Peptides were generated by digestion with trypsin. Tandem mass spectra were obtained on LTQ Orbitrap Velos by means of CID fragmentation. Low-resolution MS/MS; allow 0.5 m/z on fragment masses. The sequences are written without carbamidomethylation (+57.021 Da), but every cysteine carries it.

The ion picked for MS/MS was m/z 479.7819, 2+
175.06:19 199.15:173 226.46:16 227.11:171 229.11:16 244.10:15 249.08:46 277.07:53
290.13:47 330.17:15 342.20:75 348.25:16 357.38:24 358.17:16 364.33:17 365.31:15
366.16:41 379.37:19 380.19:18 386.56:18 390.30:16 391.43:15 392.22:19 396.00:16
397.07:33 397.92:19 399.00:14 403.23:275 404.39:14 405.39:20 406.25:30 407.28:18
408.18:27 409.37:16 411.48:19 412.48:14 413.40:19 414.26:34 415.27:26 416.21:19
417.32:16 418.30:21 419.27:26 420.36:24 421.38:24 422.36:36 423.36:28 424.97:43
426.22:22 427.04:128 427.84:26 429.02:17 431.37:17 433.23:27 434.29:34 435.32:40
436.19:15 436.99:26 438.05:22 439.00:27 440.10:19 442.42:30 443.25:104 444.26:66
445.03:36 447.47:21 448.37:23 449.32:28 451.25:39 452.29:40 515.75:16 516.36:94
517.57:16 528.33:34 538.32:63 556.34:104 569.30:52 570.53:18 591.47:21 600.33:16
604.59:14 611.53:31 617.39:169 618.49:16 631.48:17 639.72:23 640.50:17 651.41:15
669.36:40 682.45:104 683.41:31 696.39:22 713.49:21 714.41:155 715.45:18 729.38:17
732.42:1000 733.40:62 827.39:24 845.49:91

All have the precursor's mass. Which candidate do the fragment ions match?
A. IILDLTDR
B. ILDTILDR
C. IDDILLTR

Choose B, ILDTILDR. The b and y ion matches total 8 for A, 13 for B and 7 for C.

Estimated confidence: almost certain, 99%
Peaks accounted for:
ion	m/z
y2	290.13
y3	403.23
y4	516.36
y5	617.39
y6	732.42
y7	845.49
b2	227.11
b3	342.20
b4	443.25
b5	556.34
b6	669.36
y6-H2O	714.41
y7-H2O	827.39
b5-H2O	538.32
a2	199.15
a5	528.33
y3 13C	404.39
y5 13C	618.49
y6-H2O 13C	715.45
y6 13C	733.40